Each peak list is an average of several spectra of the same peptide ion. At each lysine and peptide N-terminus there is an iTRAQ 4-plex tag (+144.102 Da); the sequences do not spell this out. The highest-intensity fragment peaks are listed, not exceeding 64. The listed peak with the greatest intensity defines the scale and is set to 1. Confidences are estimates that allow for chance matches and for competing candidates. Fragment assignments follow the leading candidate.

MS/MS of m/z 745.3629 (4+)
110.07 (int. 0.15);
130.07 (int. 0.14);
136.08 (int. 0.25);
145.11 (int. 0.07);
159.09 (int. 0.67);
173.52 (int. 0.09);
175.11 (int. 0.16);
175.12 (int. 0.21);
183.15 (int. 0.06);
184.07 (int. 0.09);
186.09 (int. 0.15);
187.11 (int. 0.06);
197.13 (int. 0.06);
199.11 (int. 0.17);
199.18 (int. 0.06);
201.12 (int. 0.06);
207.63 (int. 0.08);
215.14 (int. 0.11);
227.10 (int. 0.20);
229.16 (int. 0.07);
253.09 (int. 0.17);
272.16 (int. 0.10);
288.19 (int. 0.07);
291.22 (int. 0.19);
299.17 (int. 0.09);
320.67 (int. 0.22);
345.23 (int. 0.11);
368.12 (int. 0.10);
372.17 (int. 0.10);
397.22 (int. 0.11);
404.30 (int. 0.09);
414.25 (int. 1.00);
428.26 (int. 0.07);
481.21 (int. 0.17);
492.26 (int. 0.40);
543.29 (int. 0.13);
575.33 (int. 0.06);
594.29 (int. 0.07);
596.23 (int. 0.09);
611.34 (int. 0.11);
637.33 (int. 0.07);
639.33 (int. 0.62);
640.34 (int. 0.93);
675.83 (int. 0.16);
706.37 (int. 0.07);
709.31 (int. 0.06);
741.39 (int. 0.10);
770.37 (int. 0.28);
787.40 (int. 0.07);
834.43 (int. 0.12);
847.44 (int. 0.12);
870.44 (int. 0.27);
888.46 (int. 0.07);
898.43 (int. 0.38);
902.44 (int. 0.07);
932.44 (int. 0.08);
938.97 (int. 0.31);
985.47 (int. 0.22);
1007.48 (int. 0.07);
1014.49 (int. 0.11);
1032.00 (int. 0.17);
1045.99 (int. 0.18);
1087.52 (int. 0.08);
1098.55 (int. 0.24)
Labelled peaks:
mz,ion
175.12,y_1
414.25,y_4
207.63,y_4^2
543.29,y_5
640.34,y_6
320.67,y_6^2
741.39,y_7
888.46,y_8
345.23,b_2
492.26,b_3
639.33,b_4
770.37,b_5
898.43,b_6
1045.99,b_16^2
397.22,y_4-NH3
870.44,y_8-H2O
985.47,y_9-H2O
1098.55,y_10-H2O
675.83,y_12-H2O^2
938.97,y_17-H2O^2
1032.00,y_18-H2O^2
428.26,b_3-CH4SO
575.33,b_4-CH4SO
706.37,b_5-CH4SO
834.43,b_6-CH4SO
611.34,a_4
186.09,internal GQ
199.11,internal TP
227.10,internal PE
253.09,internal DH
299.17,internal GQL
368.12,internal DHD
372.17,internal QWG
481.21,internal LDHD
110.07,imm. H
159.09,imm. W
145.11,tag ion
Match: SLM(ox)FMQWGQLLDHDLDFTPEPAAR (90%)
Modified residues: oxidation on M3
Matched intensity: 77%
Bonds covered: 11 of 23

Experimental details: The biological material was derived from Plasmodium falciparum. The method of fragmentation was HCD.